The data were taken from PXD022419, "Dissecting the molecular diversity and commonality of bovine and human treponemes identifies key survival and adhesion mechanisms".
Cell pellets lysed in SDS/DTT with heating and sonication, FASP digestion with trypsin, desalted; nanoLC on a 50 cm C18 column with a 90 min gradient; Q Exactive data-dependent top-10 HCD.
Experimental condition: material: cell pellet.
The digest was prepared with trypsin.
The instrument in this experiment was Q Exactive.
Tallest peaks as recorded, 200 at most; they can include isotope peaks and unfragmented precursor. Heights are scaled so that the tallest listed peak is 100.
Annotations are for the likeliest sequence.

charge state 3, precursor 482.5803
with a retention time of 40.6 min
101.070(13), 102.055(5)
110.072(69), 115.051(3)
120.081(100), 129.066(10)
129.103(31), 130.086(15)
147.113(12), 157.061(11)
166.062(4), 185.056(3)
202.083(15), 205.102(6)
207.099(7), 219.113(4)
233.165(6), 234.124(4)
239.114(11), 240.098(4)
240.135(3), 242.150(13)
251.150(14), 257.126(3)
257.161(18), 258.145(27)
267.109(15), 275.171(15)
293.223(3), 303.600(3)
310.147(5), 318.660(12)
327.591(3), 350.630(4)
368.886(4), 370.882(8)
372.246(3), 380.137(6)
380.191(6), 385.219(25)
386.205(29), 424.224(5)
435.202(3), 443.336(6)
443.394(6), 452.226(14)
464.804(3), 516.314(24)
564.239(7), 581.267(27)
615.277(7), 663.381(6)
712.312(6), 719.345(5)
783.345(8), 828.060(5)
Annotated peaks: 147.113 = y1+ | 275.171 = y2+ | 516.314 = y4+ | 663.381 = y5+ | 202.083 = b2+ | 452.226 = b4+ | 581.267 = b5+ | 712.312 = b6+ | 783.345 = b7+ | 129.103 = y1-H2O+ | 130.086 = y1-NH3+ | 257.161 = y2-H2O+ | 258.145 = y2-NH3+ | 385.219 = y3-H2O+ | 386.205 = y3-NH3+ | 185.056 = b2-NH3+ | 435.202 = b4-NH3+ | 564.239 = b5-NH3+ | 219.113 = int(AF) | 239.114 = int(HE-CO) | 242.150 = int(LQ) | 251.150 = int(IH) | 257.126 = int(QQ) | 267.109 = int(HE) | 380.191 = int(IHE) | 101.070 = imm Q | 102.055 = imm E | 110.072 = imm H | 120.081 = imm F
Assignment: SNIHEMAFLQQK
Probability: 99%
PTMs: none; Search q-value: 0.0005; Order taken from the database: S1-N2, I3-H4, L9-Q10